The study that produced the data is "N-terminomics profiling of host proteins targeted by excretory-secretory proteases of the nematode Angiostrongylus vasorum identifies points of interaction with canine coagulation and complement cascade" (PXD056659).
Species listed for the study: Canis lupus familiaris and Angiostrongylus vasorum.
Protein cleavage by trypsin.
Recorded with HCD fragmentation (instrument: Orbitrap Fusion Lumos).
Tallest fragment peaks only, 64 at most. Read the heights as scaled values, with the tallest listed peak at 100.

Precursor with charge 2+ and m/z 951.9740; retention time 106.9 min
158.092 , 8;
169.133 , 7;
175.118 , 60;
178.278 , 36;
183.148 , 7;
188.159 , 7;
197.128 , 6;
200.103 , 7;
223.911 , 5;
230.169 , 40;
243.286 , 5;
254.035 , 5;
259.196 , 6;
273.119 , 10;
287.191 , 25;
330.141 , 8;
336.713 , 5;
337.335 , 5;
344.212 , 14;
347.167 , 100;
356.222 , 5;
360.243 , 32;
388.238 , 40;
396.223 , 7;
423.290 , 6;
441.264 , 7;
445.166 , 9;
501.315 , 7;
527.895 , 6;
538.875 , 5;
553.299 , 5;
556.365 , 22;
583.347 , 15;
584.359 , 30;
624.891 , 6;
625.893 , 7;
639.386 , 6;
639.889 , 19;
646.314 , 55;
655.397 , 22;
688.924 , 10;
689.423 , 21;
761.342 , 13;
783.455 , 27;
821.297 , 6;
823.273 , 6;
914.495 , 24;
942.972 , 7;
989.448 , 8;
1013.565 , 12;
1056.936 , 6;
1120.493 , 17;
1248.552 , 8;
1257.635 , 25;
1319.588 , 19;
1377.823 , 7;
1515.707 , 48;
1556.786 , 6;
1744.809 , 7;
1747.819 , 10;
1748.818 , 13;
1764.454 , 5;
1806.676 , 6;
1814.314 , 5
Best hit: [TMT6plex]-GTPVAQMVEDAIDGDR, probability 99%
Modified residues: a TMT 6/10/11-plex tag on the N-terminus
Precursor mass error: -1.1 ppm
Cleavages seen: 11 of 15
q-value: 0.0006
Order not fixed by the main ion series: P3-V4, A11-D13, G14-D15
Annotation:
- 158.09: y(1)-NH3
- 169.13: int PV-CO
- 175.12: y(1)
- 197.13: int PV
- 200.10: int AQ
- 230.17: intact tag
- 259.20: a(1)
- 273.12: y(2)-NH3
- 287.19: b(1)
- 330.14: y(3)-NH3
- 347.17: y(3)
- 360.24: a(2)
- 388.24: b(2)
- 396.22: int PVAQ
- 445.17: y(4)-NH3
- 556.37: a(4)
- 584.36: b(4)
- 646.31: y(6)
- 655.40: b(5)
- 761.34: y(7)
- 783.46: b(6)
- 914.50: b(7)
- 942.97: parent-H2O++
- 989.45: y(9)
- 1013.57: b(8)
- 1120.49: y(10)
- 1248.55: y(11)
- 1257.64: b(10)
- 1319.59: y(12)
- 1515.71: y(14)
- 1556.79: b(13)